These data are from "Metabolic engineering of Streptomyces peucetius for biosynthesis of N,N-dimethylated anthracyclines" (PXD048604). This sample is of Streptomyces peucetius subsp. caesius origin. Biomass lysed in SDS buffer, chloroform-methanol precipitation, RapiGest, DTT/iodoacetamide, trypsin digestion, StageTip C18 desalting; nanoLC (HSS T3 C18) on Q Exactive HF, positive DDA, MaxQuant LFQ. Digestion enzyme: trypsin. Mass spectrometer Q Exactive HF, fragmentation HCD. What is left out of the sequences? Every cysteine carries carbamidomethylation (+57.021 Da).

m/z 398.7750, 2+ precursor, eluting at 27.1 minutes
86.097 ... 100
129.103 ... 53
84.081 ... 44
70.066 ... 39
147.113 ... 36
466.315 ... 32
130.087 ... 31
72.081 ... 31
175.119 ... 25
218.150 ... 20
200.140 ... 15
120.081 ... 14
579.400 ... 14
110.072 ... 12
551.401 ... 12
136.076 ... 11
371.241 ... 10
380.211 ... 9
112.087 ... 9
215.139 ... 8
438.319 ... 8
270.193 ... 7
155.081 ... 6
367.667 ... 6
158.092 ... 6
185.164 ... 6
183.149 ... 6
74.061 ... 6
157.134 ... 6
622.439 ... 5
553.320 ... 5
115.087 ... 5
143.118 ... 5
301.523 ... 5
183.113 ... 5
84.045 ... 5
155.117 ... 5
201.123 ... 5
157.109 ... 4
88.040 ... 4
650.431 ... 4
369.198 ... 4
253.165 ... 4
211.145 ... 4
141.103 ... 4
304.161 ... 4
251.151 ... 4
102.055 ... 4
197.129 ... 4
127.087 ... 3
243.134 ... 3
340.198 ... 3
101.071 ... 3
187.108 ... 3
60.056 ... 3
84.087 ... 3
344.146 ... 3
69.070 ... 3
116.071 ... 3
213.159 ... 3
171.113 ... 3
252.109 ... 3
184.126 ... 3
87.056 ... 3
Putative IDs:
* RLPVIAK (confidence 98%)
Modified residues: none | Chemical formula: C37H69N11O8 | Calculated monoisotopic mass: 795.5331 Da | Matched intensity: 69% | Protein's organism: Streptomyces peucetius | Precursor neutral mass: 795.535 Da
Peak identities:
86.097 ... 100 (imm(L/I))
129.103 ... 53 (y1-H2O)
84.081 ... 44 (imm(K-NH3))
70.066 ... 39 (imm(P))
147.113 ... 36 (y1)
466.315 ... 32 (b4)
130.087 ... 31 (y1-NH3)
72.081 ... 31 (imm(V))
175.119 ... 25 (?)
218.150 ... 20 (y2)
200.140 ... 15 (y2-H2O)
120.081 ... 14 (?)
579.400 ... 14 (b5)
110.072 ... 12 (?)
551.401 ... 12 (a5)
136.076 ... 11 (?)
371.241 ... 10 (?)
380.211 ... 9 (?)
112.087 ... 9 (imm(R-NH3))
215.139 ... 8 (?)
438.319 ... 8 (a4)
270.193 ... 7 (b2)
155.081 ... 6 (?)
367.667 ... 6 (?)
158.092 ... 6 (?)
185.164 ... 6 (internal-VI-CO)
183.149 ... 6 (internal-LP-CO)
74.061 ... 6 (?)
157.134 ... 6 (?)
622.439 ... 5 (a6)
553.320 ... 5 (?)
115.087 ... 5 (?)
143.118 ... 5 (?)
301.523 ... 5 (?)
183.113 ... 5 (?)
84.045 ... 5 (?)
155.117 ... 5 (?)
201.123 ... 5 (y2-NH3)
157.109 ... 4 (?)
88.040 ... 4 (?)
650.431 ... 4 (b6)
369.198 ... 4 (?)
253.165 ... 4 (b2-NH3)
211.145 ... 4 (internal-LP)
141.103 ... 4 (?)
304.161 ... 4 (?)
251.151 ... 4 (?)
102.055 ... 4 (?)
197.129 ... 4 (internal-PV)
127.087 ... 3 (?)
243.134 ... 3 (?)
340.198 ... 3 (?)
101.071 ... 3 (?)
187.108 ... 3 (?)
60.056 ... 3 (?)
84.087 ... 3 (?)
344.146 ... 3 (?)
69.070 ... 3 (?)
116.071 ... 3 (?)
213.159 ... 3 (internal-VI)
171.113 ... 3 (?)
252.109 ... 3 (?)
184.126 ... 3 (?)
87.056 ... 3 (?)